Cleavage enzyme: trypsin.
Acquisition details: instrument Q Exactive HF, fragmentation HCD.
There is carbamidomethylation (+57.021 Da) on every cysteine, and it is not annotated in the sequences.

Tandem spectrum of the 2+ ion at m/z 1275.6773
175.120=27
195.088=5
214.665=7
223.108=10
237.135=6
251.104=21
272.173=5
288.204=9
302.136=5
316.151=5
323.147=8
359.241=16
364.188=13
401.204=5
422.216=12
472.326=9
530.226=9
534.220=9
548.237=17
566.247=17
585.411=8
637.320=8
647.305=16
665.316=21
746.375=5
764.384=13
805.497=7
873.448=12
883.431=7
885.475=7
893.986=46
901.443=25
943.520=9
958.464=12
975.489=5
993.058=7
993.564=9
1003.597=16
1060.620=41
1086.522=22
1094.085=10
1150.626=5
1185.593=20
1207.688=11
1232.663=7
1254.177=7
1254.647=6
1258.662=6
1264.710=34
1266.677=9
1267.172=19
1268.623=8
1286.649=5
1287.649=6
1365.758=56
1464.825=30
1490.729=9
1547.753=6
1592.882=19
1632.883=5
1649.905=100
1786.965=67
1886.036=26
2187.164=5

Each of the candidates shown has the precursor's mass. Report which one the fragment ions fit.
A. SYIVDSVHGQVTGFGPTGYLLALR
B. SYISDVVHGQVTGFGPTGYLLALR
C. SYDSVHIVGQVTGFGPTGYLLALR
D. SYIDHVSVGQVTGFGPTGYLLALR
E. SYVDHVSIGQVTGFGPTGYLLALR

Answer: B
A count of matched b and y ions gives 32 for A, 34 for B, 23 for C, 26 for D and 23 for E.

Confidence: confident, 99%
Interpreted peaks:
1649.905	y16
1786.965	y17
1365.758	y13
893.986	y17++
1060.620	y10
1264.710	y12
1464.825	y14
175.120	y1
1886.036	y18
901.443	b8
1086.522	b10
251.104	b2
665.316	b6
1185.593	b11
1592.882	y15
1267.172	parent-NH3++
566.247	b5
548.237	b5-H2O
1003.597	y9
647.305	b6-H2O
359.241	y3
364.188	b3
764.384	b7
873.448	a8
958.464	b9
422.216	int VHGQ
1207.688	y11
1094.085	y21++
223.108	a2
1490.729	b14
1266.677	parent-H2O++
943.520	y18++
993.564	y19++ isotope
288.204	y2
472.326	y4
323.147	int HGQ
637.320	a6
1268.623	b12-H2O
585.411	y5
805.497	y7
885.475	y17-NH3++
883.431	b8-H2O
993.058	y19++
1287.649	b12 isotope
1547.753	b15
237.135	int VH
1286.649	b12
2187.164	y21
316.151	int ISD
302.136	int SDV
1632.883	y16-NH3
746.375	b7-H2O
1150.626	y22++
195.088	int HG
401.204	int SDVV